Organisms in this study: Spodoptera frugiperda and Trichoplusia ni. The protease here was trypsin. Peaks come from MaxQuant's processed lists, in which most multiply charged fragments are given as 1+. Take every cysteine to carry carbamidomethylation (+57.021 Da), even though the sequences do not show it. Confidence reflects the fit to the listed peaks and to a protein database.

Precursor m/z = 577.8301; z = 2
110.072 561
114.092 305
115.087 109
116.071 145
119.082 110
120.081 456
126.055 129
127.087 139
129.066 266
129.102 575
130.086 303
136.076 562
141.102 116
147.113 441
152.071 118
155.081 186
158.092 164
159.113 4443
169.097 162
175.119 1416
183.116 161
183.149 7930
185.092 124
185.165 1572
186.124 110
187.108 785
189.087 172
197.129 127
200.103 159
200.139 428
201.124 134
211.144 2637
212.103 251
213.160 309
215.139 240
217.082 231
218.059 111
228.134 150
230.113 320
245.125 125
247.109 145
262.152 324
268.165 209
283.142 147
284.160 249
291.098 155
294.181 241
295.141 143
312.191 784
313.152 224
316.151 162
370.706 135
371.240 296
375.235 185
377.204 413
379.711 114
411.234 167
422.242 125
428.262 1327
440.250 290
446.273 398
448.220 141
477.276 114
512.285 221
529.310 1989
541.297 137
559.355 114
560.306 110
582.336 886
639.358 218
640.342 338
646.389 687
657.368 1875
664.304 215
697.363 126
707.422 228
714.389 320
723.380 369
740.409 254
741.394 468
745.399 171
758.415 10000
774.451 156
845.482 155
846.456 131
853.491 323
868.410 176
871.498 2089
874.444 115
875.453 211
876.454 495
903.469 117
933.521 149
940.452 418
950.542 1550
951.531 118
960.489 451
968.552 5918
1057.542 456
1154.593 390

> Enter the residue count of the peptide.
Its length is 11 residues.

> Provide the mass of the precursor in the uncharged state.
(m/z − 1.00728) × 2 = 1153.646 Da.

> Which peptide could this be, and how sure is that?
{"SVPITQTGPVR": 0.99}

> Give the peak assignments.
y7 at 758.415 | internal PI-CO at 183.149 | y9 at 968.552 | a2 at 159.113 | internal PI at 211.144 | y8 at 871.498 | y5 at 529.310 | y6 at 657.368 | y9-H2O at 950.542 | y1 at 175.119 | y4 at 428.262 | b2 at 187.108 | internal PIT at 312.191 | y7-NH3 at 741.394 | y6-NH3 at 640.342 | y8-H2O at 853.491 | internal TQ at 230.113 | y3 at 371.240 | internal PITQ at 440.250 | y7-H2O at 740.409 | internal TQ-H2O at 212.103 | b3 at 284.160 | internal PIT-H2O at 294.181 | internal IT at 215.139 | y5-NH3 at 512.285 | y6-H2O at 639.358 | internal GP at 155.081 | y4-NH3 at 411.234 | y1-NH3 at 158.092 | b2-H2O at 169.097 | internal GP-CO at 127.087 | internal PITQT at 541.297 | y7-H2O++ at 370.706 | internal VP at 197.129 | y9-NH3 at 951.531 | y7++ at 379.711

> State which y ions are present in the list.
y1, y3, y4, y5, y6, y7, y8 and y9.

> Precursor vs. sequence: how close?
Computed m/z 577.8300, giving +0.1 ppm error.